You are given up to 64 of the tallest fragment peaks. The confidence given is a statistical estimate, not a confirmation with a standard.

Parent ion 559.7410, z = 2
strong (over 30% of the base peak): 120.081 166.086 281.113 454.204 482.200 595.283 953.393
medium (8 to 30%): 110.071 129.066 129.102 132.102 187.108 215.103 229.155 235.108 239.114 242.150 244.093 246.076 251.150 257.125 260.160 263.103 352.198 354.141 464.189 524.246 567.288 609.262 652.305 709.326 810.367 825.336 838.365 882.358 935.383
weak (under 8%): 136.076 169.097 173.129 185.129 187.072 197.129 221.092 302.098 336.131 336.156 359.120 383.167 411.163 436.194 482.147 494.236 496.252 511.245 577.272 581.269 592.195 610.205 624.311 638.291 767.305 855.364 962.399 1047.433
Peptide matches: {"AGDTHLGGEDF": "very high, 99%"}
PTMs: none; Formula: C47H67N13O19; Monoisotopic mass: 1117.4676 Da; Mass error: -0.2 ppm; Share of listed intensity explained: 67%; Backbone bonds with an ion: 9 of 10; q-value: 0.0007; Observed mass: 1117.467 Da
Fragment ions:
ion	m/z
y1	166.086
F immonium	120.081
b5	482.200
b6	595.283
b10	953.393
y2	281.113
a5	454.204
a6	567.288
b9	838.365
b2	129.066
b8	709.326
b3	244.093
b7	652.305
int. HL	251.150
b5-H2O	464.189
H immonium	110.071
int. TH	239.114
y2-H2O	263.103
int. DTH	354.141
int. THL	352.198
b10-H2O	935.383
int. GDTH	411.163
int. GGED	359.120
int. DTH-H2O	336.131
int. GE	187.072
y10	1047.433
b6-H2O	577.272
int. GED	302.098
a7	624.311

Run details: organism=Caenorhabditis elegans. The sample: strain: syp-4::ha(ie29); gfp::cosa-1(meIs8); genotype: HA-tagged SYP-4, GFP-tagged COSA-1; material: meiotic nuclei from germline; time: young adult (48 hours after L1); medium: peptone-enriched nematode growth medium with E. coli OP50; treatment: bait: anti-HA antibody (SYP-4::HA); extract: anti-HA immunoprecipitation, in-gel digestion. Proteins were cut into peptides with chymotrypsin.